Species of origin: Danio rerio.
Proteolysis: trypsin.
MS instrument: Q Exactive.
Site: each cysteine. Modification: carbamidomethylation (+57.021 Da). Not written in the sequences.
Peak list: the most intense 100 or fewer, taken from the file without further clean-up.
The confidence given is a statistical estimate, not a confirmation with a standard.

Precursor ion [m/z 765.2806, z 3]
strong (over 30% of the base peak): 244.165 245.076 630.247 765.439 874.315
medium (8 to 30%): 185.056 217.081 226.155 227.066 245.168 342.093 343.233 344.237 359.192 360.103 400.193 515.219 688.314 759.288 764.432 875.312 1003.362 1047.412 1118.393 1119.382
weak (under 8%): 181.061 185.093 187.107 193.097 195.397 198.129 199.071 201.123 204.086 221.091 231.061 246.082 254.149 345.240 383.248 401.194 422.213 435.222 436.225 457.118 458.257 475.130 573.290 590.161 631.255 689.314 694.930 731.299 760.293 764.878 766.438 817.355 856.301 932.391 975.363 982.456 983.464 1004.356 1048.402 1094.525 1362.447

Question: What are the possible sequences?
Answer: RGADDDEDEDEDDEDDVDPK, 0.99

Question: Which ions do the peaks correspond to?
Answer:
217.081: DE-CO internal
226.155: y2-H2O
227.066: DE-H2O internal
231.061: DD internal
244.165: y2
245.076: DE internal
245.168: y2 isotope
246.082: DE internal isotope
342.093: DDE-H2O internal
359.192: y3
360.103: DDE internal
400.193: b4
401.194: b4 isotope
458.257: y4
475.130: DDDE internal
515.219: b5
573.290: y5
630.247: b6
631.255: b6 isotope
688.314: y6
689.314: y6 isotope
731.299: a7
759.288: b7
760.293: b7 isotope
817.355: y7
856.301: b8-H2O
874.315: b8
875.312: b8 isotope
932.391: y8
975.363: a9
1003.362: b9
1047.412: y9
1118.393: b10
1362.447: b12

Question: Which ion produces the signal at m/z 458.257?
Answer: Peak m/z 458.257 -> y4: the last 4 residues (VDPK), charge 1+.

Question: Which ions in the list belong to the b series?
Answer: b4, b5, b6, b7, b8, b9, b10 and b12.

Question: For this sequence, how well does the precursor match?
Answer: Theoretical m/z 765.2827; mass error -2.7 ppm.

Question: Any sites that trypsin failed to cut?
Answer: missed=1; after R1.